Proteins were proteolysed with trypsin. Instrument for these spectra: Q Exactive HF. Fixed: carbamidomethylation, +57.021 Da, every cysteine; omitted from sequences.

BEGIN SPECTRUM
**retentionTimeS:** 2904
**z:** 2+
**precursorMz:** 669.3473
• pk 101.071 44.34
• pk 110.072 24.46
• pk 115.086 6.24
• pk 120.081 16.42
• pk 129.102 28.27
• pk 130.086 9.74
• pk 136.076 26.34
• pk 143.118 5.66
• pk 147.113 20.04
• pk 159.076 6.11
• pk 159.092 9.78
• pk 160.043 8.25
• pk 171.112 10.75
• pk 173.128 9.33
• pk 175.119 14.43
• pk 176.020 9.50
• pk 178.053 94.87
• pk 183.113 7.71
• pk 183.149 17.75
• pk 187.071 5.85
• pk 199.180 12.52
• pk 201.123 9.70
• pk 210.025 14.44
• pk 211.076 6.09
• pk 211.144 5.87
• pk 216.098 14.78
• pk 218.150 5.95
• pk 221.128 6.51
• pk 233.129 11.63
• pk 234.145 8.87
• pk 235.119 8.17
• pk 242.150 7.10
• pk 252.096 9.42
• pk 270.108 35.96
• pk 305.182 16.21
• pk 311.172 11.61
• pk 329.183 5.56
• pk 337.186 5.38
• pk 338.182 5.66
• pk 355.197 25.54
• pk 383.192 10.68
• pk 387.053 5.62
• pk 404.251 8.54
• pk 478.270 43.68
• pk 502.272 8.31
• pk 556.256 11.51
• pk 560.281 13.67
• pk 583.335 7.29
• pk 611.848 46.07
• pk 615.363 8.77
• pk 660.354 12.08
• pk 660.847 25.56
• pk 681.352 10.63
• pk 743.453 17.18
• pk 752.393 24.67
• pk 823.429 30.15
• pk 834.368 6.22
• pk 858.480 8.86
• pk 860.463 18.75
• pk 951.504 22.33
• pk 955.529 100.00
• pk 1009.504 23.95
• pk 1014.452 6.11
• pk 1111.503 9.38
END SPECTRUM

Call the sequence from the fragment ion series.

Neutral precursor mass: 1336.680 Da, from m/z 669.3473 at charge 2+.

Reading from the C-terminal end, the y series starts at water plus a proton (19.018):
y1 147.113: +128.095 = K
y2 234.145: +87.032 = S
y3 305.182: +71.037 = A
y4 404.251: +99.069 = V
y6 681.352: +277.101 = possibly N + Y (order not shown)
y7 752.393: +71.041 = A
y8 823.429: +71.036 = A
y9 1009.504: +186.075 = W
Subtract the last y ion from the whole peptide (MH+): 328.18 = a stretch of undetermined residues

b ladder (N-terminus first), start = proton (1.007):
b2 201.123: +200.116 = possibly L/I + S, or T + V (order not shown)
b3 329.183: +128.060 = Q

Together the steps give <200.116>QWAA<277.101>VASK, with each open stretch written as its mass.

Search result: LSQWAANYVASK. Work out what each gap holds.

LS accounts for the 200.116 gap (calc. 200.116).
NY accounts for the 277.101 gap (calc. 277.106).
The peptide's calculated mass is 1336.678 Da.

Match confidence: 0.99
Matched peaks: 101.07 is imm(Q) | 823.43 is y8 | 129.10 is y1-H2O | 136.08 is imm(Y) | 752.39 is y7 | 1009.50 is y9 | 147.11 is y1 | 305.18 is y3 | 560.28 is y10-H2O++ | 311.17 is b3-H2O | 681.35 is y6 | 159.09 is imm(W) | 130.09 is y1-NH3 | 201.12 is b2 | 173.13 is a2 | 234.15 is y2 | 404.25 is y4 | 183.11 is b2-H2O | 329.18 is b3